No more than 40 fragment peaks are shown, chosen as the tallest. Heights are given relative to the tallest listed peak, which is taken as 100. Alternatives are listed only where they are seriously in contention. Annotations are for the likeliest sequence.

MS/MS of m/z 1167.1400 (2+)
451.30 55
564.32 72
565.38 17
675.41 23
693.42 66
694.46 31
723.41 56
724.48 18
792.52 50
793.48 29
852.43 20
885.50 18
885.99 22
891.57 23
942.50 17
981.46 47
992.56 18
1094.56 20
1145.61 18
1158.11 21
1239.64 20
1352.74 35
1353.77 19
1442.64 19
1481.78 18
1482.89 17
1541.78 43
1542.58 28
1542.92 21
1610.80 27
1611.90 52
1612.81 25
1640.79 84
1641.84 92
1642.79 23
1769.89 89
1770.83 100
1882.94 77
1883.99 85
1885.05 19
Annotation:
451.30  y1 +K[TMTpro]
564.32  y2 +L
693.42  y3 +E
792.52  y4 +V
891.57  y5 +V
992.56  y6 +T
1239.64  y8 +SC[Carbamidomethyl]
1352.74  y9 +L
1481.78  y10 +E
1610.80  y11 +E
723.41  b3 +[TMTpro]-FRD
852.43  b4 +E
981.46  b5 +E
1094.56  b6 +L
1442.64  b9 +SC[Carbamidomethyl]T
1541.78  b10 +V
1640.79  b11 +V
1769.89  b12 +E
885.50  b12++
1882.94  b13 +L
675.41  y3-H2O
1158.11  parent-H2O++
565.38  y2 isotope
694.46  y3 isotope
724.48  b3 isotope
793.48  y4 isotope
1353.77  y9 isotope
1482.89  y10 isotope
1542.58  b10 isotope
1641.84  b11 isotope
1770.83  b12 isotope
1883.99  b13 isotope
Match: [TMTpro]-FRDEELSC[Carbamidomethyl]TVVELK[TMTpro]
Chance of being right: 99%
Elemental formula: C90[13C]14H171N21[15N]4O32S | Calculated monoisotopic mass: 2332.2594 Da | Explained intensity: 87% | Bonds covered: 10 of 13 | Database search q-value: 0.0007 | Measured neutral mass: 2332.265 Da | Specificity: one end was not made by the enzyme | Residues the ladder does not order: F1-D3, S7-C8

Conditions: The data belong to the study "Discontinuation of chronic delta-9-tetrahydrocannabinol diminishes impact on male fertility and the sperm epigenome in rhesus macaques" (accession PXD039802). The sample was sourced from Macaca mulatta. Sample conditions: run type: fraction series; material: seminal fluid; mixed conditions: pre-THC, moderate THC, heavy THC and post-discontinuation samples plus pooled reference. Enzyme used for proteolysis: trypsin. The instrument in this experiment was Orbitrap Fusion. MS2 resolution: low (0.5 m/z tolerance).